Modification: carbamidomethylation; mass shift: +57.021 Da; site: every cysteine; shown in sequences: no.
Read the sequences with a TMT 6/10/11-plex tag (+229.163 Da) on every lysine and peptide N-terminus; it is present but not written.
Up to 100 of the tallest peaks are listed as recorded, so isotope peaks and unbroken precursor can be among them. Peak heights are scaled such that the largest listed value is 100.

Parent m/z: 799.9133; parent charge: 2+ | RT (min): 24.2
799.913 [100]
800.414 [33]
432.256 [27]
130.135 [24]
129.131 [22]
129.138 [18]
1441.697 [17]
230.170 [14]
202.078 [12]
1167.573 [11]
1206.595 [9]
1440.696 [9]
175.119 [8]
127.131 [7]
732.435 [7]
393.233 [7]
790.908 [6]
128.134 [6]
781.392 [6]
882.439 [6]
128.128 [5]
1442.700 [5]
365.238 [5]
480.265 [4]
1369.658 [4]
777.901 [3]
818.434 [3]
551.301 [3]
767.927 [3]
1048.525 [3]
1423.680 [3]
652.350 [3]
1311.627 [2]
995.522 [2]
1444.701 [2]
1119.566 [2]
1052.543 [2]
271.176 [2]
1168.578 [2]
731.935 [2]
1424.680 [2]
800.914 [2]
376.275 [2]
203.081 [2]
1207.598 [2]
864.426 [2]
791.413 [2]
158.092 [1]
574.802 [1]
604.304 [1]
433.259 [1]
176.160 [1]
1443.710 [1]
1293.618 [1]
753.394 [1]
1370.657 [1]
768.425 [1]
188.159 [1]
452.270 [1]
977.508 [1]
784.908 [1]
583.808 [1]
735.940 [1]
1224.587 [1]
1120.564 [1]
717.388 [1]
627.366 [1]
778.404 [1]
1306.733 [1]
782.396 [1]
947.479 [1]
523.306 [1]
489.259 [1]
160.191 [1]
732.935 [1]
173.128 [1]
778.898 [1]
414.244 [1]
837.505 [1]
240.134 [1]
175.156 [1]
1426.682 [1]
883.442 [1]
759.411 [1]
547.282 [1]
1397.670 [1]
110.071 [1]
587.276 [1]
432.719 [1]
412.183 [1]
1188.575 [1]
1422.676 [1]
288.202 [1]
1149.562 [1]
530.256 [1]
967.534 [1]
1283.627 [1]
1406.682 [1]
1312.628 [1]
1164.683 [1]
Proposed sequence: YSATETLGDGSIR
How sure: confident
Competing matches: none
PTMs: only the fixed ones; Molecular formula: C65[13C]4H112N17[15N]O25; Precursor mass error: -1.9 ppm; Explained intensity: 79%; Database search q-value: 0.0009; Measured neutral mass: 1597.812 Da; Termini: one end was not made by the enzyme
Peak identities: 175.119 = y1, 288.202 = y2, 432.256 = y4, 547.282 = y5, 604.304 = y6, 717.388 = y7, 818.434 = y8, 947.479 = y9, 1048.525 = y10, 1119.566 = y11, 1206.595 = y12, 393.233 = b1, 480.265 = b2, 551.301 = b3, 652.350 = b4, 781.392 = b5, 882.439 = b6, 995.522 = b7, 1052.543 = b8, 1167.573 = b9, 1224.587 = b10, 1311.627 = b11, 158.092 = y1-NH3, 271.176 = y2-NH3, 414.244 = y4-H2O, 530.256 = y5-NH3, 587.276 = y6-NH3, 1188.575 = y12-H2O, 864.426 = b6-H2O, 977.508 = b7-H2O, 1149.562 = b9-H2O, 1293.618 = b11-H2O, 365.238 = a1, 452.270 = a2, 523.306 = a3, 753.394 = a5, 967.534 = a7, 1283.627 = a11, 790.908 = prec-H2O(2+), 799.913 = prec(2+), 230.170 = cleaved tag, 127.131 = tag reporter, 128.128 = tag reporter, 128.134 = tag reporter, 129.131 = tag reporter, 129.138 = tag reporter, 130.135 = tag reporter, 433.259 = y4 isotope, 782.396 = b5 isotope, 791.413 = prec-H2O(2+) isotope, 800.414 = prec(2+) isotope, 800.914 = prec(2+) 2nd isotope, 883.442 = b6 isotope, 1120.564 = y11 isotope, 1168.578 = b9 isotope, 1207.598 = y12 isotope, 1312.628 = b11 isotope

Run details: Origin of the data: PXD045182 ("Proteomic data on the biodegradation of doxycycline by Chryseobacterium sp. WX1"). Origin (species): Chryseobacterium sp. P567. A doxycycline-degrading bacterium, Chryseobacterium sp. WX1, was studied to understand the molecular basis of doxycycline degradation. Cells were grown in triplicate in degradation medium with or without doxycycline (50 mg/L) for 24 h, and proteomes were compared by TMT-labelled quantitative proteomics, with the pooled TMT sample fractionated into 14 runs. Sample conditions: strain: WX1; material: cells; time: 24 h; medium: doxycycline degradation medium. The digest was prepared with trypsin. The instrument in this experiment was Orbitrap Exploris 480; ions were fragmented by HCD.